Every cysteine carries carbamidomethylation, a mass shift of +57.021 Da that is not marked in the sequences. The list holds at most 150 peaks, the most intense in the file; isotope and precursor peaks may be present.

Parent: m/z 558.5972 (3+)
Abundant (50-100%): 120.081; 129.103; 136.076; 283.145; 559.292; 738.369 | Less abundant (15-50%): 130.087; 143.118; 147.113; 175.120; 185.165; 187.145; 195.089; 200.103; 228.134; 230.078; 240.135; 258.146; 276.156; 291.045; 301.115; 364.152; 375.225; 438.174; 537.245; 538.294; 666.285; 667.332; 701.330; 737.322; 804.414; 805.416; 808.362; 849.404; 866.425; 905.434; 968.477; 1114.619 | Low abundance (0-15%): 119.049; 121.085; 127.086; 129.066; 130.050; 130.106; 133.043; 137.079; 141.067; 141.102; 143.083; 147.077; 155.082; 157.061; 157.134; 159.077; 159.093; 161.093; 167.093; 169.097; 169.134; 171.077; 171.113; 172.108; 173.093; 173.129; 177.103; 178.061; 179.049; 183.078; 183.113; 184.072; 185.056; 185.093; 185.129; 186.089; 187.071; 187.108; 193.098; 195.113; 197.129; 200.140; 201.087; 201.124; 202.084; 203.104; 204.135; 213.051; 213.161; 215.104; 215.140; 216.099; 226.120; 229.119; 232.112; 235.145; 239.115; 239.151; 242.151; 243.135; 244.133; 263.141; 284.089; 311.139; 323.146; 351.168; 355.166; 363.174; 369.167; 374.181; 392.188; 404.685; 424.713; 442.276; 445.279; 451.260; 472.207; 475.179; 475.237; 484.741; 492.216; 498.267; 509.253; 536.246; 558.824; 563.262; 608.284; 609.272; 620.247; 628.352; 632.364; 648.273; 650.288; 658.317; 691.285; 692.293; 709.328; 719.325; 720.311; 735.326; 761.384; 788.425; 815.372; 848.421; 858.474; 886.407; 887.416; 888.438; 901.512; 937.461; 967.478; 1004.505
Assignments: 136.076 (immonium Y); 738.369 (y6+); 129.103 (y1-H2O+); 666.285 (b6+); 737.322 (b7+); 147.113 (y1+); 849.404 (y7-NH3+); 258.146 (y2-H2O+); 537.245 (b5+); 538.294 (y4+); 667.332 (y5+); 276.156 (y2+); 438.174 (b4+); 130.087 (y1-NH3+); 808.362 (b8+); 866.425 (y7+); 195.089 (b2+); 375.225 (y3+); 364.152 (int. AEY); 369.167 (b7++); 167.093 (a2+); 424.713 (y7-H2O++); 323.146 (b3+); 137.079 (immonium Y isotope); 937.461 (y8+); 404.685 (b8++); 130.106 (y1-H2O+ isotope); 848.421 (y7-H2O+); 709.328 (a7+); 648.273 (b6-H2O+); 472.207 (int. QDVE); 650.288 (b12++)
Candidates:
1. GHQDVEAAQAEYVEK: secure, 99%
PTMs: none | Monoisotopic mass: 1672.7693 Da | Backbone bonds with an ion: 13 of 14 | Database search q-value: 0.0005 | Neutral mass: 1672.770 Da | Residues whose order the peaks leave open: G1-H2

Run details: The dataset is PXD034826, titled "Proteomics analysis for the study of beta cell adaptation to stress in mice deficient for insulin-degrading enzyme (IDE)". The sample originates from Mus musculus. Conditions of this sample: strain: NOD; material: pancreatic islets. Proteolysis was carried out with trypsin. The mass spectrometer used for acquisition was timsTOF. Peaks come from MaxQuant's processed lists, in which most multiply charged fragments are given as 1+.